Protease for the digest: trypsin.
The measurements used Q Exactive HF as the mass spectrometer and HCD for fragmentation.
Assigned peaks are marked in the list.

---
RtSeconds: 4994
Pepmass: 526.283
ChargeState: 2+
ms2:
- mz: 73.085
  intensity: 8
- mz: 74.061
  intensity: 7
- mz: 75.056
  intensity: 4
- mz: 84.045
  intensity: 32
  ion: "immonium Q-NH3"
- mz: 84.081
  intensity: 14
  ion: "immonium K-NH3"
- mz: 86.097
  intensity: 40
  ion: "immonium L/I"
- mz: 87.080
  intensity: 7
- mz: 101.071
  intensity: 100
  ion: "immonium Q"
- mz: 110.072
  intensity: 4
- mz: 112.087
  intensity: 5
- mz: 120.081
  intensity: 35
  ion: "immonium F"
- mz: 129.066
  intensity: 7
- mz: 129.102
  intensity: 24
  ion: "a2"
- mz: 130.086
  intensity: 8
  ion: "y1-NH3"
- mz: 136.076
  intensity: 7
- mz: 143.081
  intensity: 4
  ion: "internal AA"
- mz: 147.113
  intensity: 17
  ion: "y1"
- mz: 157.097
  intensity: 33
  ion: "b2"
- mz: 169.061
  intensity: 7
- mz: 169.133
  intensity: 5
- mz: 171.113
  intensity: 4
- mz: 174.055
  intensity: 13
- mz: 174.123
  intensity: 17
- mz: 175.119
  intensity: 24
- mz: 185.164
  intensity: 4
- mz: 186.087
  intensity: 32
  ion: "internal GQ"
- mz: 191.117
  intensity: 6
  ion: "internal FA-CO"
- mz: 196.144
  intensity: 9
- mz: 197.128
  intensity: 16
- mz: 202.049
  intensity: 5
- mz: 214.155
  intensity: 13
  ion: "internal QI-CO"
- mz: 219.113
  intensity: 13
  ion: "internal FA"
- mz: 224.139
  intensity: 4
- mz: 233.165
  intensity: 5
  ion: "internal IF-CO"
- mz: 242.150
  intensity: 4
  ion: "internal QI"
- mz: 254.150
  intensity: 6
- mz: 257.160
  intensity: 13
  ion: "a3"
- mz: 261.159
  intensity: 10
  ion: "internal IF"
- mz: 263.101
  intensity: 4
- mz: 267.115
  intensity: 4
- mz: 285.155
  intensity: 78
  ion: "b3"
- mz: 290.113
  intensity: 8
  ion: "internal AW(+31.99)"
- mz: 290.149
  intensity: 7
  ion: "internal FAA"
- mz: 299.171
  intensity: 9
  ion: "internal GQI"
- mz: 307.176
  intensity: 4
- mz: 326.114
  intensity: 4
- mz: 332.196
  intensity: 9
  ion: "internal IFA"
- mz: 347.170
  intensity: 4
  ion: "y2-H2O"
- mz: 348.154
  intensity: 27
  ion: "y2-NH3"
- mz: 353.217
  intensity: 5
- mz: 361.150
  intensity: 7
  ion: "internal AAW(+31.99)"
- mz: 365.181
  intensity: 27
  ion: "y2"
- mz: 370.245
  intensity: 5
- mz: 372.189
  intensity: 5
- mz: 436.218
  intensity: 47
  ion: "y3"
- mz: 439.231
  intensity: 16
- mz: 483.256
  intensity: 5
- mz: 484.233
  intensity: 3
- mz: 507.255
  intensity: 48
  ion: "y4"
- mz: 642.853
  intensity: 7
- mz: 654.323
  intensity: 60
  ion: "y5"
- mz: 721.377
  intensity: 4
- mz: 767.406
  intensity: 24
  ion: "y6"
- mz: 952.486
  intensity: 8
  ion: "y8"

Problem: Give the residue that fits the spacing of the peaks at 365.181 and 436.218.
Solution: The gap is 71.037, which matches alanine (A), residue mass 71.037.

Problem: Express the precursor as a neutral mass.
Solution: M = (m/z − 1.00728) × 2 = 1050.551 Da.

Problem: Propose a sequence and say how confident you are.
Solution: VGQIFAAW(+31.99)K
ID confidence: 90%
Other candidates: none found

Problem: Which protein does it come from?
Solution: Hyaluronan and proteoglycan link protein 1 (HAPLN1, P10915), residues 289 to 297 (other genes whose proteins hold it: 2).

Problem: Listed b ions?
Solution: b2 and b3.

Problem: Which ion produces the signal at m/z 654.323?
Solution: That's y5 at m/z 654.323, in other words the last 5 residues (FAAWK), charge 1+.

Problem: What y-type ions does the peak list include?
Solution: y1, y2, y3, y4, y5, y6 and y8.